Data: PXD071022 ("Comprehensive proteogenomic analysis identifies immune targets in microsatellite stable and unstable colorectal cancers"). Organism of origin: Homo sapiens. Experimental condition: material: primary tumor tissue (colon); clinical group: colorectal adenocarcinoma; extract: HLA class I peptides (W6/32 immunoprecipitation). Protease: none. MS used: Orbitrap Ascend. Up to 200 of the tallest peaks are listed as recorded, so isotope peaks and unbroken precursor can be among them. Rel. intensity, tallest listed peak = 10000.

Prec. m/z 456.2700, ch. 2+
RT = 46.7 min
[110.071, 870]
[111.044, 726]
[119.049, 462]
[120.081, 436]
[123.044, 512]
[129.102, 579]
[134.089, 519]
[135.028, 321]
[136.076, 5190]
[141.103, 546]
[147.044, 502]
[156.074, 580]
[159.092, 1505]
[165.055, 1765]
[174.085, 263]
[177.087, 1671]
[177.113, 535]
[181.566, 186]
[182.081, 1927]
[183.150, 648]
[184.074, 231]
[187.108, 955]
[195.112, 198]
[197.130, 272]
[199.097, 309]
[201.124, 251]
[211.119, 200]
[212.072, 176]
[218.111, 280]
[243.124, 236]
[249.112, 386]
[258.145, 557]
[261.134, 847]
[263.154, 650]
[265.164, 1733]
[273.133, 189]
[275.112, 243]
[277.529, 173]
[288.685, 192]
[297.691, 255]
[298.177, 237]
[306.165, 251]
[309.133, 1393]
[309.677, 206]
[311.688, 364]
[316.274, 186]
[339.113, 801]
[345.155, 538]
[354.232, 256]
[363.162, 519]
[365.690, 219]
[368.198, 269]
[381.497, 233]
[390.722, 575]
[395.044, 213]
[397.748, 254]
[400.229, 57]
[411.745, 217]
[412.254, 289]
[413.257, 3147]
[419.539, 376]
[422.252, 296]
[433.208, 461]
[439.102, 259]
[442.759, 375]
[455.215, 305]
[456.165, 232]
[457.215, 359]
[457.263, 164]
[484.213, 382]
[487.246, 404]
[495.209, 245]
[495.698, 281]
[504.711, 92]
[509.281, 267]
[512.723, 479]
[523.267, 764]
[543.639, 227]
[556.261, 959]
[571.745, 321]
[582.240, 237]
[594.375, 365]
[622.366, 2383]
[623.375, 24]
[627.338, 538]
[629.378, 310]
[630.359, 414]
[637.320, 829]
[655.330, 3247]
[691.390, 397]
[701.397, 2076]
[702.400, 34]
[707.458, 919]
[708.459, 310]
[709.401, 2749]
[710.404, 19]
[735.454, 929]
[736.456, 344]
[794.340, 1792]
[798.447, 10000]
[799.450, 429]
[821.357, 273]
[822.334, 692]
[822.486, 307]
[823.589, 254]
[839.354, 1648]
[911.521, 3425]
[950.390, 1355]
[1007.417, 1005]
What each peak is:
ion	m/z
y8	798.447
b6	622.366
y7	701.397
y2	177.087
b7	735.454
a7	707.458
a2	183.150
y8-18^2	390.722
y8+i	799.450
y6	630.359
a6	594.375
b6^2	311.688
b7+i	736.456
a7+i	708.459
b8	822.486
internal PARP	422.252
internal PARPS	509.281
internal PSL	298.177
b8^2	411.745
y7+i	702.400
b6+i	623.375
Best match: LPARPSLSA
Conf.: 99%
Intensity explained: 28%; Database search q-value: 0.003; Protein match: Calcium/calmodulin-dependent protein kinase kinase 1 (CAMKK1, Q8N5S9); Residues: 62-70; Species: Homo sapiens; Residues the ladder does not order: R4-S6